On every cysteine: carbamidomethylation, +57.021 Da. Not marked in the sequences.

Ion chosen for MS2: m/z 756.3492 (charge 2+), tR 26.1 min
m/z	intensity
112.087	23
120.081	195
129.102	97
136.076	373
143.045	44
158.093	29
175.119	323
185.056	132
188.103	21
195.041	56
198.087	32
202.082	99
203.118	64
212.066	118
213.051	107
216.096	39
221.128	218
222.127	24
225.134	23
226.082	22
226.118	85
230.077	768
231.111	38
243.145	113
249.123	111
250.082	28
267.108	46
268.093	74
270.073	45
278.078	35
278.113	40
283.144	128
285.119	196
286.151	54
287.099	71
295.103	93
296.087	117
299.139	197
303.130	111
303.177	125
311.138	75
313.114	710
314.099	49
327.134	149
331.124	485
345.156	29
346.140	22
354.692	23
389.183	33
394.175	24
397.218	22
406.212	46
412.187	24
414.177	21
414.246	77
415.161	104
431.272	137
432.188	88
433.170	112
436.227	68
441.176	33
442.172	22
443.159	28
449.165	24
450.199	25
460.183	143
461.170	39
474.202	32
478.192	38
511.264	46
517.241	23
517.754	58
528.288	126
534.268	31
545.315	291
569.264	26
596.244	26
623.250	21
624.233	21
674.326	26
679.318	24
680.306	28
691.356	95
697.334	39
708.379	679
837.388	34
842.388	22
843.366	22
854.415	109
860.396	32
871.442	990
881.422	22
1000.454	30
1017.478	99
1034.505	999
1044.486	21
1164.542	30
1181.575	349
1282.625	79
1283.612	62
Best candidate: DNTFYYYNKQR
Assignment confidence: very strong, 99%
Modifications: none; Elemental formula: C69H94N18O21; Monoisotopic mass: 1510.6841 Da; Error: -0.2 ppm; Intensity explained: 80%; Neutral mass: 1510.684 Da; Stretches of unproven order: D1-N2
Peaks accounted for: 1034.505 = y7, 871.442 = y6, 230.077 = b2, 313.114 = b3-H2O, 708.379 = y5, 331.124 = b3, 136.076 = immonium Y, 1181.575 = y8, 175.119 = y1, 545.315 = y4, 221.128 = internal-TF-CO, 299.139 = internal-YY-CO, 120.081 = immonium F, 327.134 = internal-YY, 460.183 = b4-H2O, 431.272 = y3, 283.144 = internal-FY-CO, 528.288 = y4-NH3, 303.177 = y2, 212.066 = b2-H2O, 243.145 = internal-NK, 303.130 = a3, 249.123 = internal-TF, 854.415 = y6-NH3, 213.051 = b2-NH3, 202.082 = a2, 1017.478 = y7-NH3, 691.356 = y5-NH3, 1282.625 = y9, 414.246 = y3-NH3, 311.138 = internal-FY, 436.227 = y6++, 517.754 = y7++, 286.151 = y2-NH3, 314.099 = b3-NH3, 278.113 = internal-YN, 461.170 = b4-NH3, 216.096 = internal-NT, 478.192 = b4, 231.111 = internal-TF-H2O, 441.176 = internal-YYN, 198.087 = internal-NT-H2O, 474.202 = internal-FYY, 534.268 = internal-YNKQ, 1164.542 = y8-NH3, 158.093 = y1-NH3, 450.199 = a4, 394.175 = internal-TFY-H2O, 412.187 = internal-TFY, 112.087 = immonium R-NH3, 354.692 = y5++, 624.233 = b5-NH3, 188.103 = internal-NT-CO, 623.250 = b5-H2O

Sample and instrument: Experimental condition: run type: standard. The fragmentation method was HCD. These are synthetic peptides, not a digest.